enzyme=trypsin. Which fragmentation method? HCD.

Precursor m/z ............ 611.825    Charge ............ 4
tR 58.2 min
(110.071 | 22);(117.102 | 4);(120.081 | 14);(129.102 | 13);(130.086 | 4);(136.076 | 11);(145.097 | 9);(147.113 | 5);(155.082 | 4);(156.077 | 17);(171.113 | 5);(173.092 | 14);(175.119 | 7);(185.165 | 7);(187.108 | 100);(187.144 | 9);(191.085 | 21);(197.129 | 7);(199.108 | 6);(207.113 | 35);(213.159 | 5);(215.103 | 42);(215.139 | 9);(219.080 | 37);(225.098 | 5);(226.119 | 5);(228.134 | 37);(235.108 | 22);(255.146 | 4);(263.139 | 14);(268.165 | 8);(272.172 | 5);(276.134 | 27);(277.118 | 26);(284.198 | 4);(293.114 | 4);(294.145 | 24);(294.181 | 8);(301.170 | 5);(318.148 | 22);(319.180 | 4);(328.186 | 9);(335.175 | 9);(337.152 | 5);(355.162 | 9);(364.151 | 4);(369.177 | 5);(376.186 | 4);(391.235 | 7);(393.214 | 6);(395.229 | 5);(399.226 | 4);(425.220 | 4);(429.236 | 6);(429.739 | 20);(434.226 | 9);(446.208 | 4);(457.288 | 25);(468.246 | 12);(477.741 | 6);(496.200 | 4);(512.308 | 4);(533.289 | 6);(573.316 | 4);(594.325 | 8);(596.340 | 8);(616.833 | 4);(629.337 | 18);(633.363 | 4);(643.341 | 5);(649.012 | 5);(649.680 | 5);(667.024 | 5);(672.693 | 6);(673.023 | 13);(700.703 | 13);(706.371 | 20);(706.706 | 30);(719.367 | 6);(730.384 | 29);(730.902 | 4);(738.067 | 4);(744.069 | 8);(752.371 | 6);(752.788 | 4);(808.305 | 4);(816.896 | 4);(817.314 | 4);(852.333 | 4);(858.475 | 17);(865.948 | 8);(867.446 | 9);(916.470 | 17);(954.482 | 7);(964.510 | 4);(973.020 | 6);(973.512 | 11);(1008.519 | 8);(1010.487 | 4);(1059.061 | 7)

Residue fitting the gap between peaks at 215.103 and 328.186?
Difference 113.083, in line with leucine or isoleucine (L/I) (residue mass 113.084).

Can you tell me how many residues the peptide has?
Number of residues: 22.

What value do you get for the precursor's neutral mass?
2443.271 Da, the result of (m/z minus 1.00728) times 4.

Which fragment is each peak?
175.12,y1
272.17,y2
457.29,y4
629.34,y6
730.38,y7
867.45,y8
434.23,y8++
954.48,y9
477.74,y9++
719.37,y13++
865.95,y15++
916.47,y16++
973.02,y17++
649.01,y17+++
1008.52,y18++
672.69,y18+++
1059.06,y19++
706.37,y19+++
744.07,y20+++
215.10,b2
328.19,b3
429.24,b4
255.15,y2-NH3
425.22,y8-H2O++
964.51,y17-NH3++
187.11,a2
110.07,H immonium
673.02,y18+++ isotope
706.71,y19+++ isotope

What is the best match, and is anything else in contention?
DVITALTHRPWSLSHTGDGKPR
Conf.: near certain, 99%

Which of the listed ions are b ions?
b2, b3 and b4.

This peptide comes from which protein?
Glycerophosphodiester phosphodiesterase 1 (GDE1, Q9NZC3), residues 219 to 240.

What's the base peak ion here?
The ion observed at m/z 187.108 is a2. It represents the first 2 residues (DV), charge 1+, minus CO.